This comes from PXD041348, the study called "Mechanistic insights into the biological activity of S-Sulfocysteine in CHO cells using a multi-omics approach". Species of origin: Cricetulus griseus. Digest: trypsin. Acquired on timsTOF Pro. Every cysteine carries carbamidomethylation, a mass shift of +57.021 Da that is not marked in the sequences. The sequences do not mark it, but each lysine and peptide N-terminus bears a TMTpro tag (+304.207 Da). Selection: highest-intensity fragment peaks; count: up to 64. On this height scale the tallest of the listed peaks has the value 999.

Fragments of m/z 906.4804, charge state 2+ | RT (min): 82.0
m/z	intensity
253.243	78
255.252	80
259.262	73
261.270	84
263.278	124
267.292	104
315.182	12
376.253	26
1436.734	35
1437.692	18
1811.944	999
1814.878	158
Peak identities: 376.253 is b1, 1811.944 is p
Proposed peptides:
1. APPLVENEEAEPGR (confidence 0.60)
Measured neutral mass: 1810.946 Da